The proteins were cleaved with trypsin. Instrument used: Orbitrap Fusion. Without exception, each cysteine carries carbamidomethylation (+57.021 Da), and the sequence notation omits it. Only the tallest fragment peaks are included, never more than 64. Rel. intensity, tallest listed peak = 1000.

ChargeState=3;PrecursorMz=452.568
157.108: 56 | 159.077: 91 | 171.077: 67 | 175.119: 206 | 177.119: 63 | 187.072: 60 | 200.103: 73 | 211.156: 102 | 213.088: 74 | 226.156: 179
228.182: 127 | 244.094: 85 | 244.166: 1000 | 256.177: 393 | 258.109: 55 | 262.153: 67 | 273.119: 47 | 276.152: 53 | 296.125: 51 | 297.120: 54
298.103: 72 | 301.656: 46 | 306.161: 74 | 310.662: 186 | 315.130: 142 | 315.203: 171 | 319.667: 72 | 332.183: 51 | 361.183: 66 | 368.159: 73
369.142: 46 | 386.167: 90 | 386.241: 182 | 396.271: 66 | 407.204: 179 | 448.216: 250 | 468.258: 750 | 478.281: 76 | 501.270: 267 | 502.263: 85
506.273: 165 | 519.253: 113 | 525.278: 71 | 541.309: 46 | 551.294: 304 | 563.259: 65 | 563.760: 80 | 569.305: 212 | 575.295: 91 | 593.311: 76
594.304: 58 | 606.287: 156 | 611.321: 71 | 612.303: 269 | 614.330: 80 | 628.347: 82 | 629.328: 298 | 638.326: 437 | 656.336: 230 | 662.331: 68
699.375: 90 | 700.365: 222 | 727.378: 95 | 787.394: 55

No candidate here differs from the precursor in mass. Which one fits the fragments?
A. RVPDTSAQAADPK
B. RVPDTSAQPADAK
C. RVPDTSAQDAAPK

Chosen: C (RVPDTSAQDAAPK).

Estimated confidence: confident
Assignments:
159.08	internal SA
177.12	b3++
187.07	internal DA
200.10	internal AQ
213.09	internal PD
226.16	y2-H2O+
228.18	a2+
244.09	internal QD
244.17	y2+
256.18	b2+
258.11	internal DAA
276.15	b5-H2O++
306.16	y6-H2O++
315.13	internal AQD
315.20	y3+
319.67	b6-H2O++
386.17	internal AQDA
386.24	y4+
468.26	b4+
501.27	y5+
541.31	a5+
551.29	b5-H2O+
569.31	b5+
611.32	y6-H2O+
612.30	y6-NH3+
628.35	a6+
629.33	y6+
638.33	b6-H2O+
656.34	b6+
699.38	a7+
700.37	y7+
727.38	b7+
787.39	y8+